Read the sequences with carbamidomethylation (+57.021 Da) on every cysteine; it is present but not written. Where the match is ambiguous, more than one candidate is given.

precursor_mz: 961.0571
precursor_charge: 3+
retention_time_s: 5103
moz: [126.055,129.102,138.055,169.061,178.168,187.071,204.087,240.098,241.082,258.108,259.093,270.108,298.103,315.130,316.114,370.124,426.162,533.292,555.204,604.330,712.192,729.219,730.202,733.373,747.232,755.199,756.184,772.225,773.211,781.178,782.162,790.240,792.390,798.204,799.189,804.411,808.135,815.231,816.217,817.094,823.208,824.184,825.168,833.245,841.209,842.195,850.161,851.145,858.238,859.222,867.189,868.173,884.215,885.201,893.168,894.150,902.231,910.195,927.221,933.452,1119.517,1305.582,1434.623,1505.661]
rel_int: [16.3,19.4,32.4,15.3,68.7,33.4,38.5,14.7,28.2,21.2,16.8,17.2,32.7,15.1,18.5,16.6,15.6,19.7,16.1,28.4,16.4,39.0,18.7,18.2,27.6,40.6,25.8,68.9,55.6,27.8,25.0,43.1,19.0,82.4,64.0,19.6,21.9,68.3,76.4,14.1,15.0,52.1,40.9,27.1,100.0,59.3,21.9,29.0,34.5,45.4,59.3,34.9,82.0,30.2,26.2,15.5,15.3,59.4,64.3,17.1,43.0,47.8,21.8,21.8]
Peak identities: y4 at 533.29, y5 +A at 604.33, y6 +E at 733.37, y7 +A at 804.41, y8 +E at 933.45, y10 +GE at 1119.52, y12 +GE at 1305.58, y13 +E at 1434.62, y14 +A at 1505.66, b2 +EG at 187.07, b3 +E at 316.11, y1-H2O at 129.10, b2-H2O at 169.06, b3-H2O at 298.10, b4-H2O at 426.16, b5-H2O at 555.20
Candidate: EGEQEEEEGETEAEGEGEEAEAKEEK (good)
Modifications: none; Theoretical neutral mass: 2880.1428 Da; Precursor error: +2.3 ppm; Share of listed intensity explained: 17%; Source protein: Neurofilament medium polypeptide (Nefm, P08553); Precursor neutral mass: 2880.149 Da; Specificity: one end was not made by the enzyme; Stretches of unproven order: E1-G2, Q4-E12, G15-E16, G17-E18, K23-K26

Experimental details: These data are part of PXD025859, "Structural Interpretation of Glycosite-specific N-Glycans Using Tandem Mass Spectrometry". Enzymatic digestion was performed using trypsin. Instrument and fragmentation method: Orbitrap Fusion Lumos, HCD.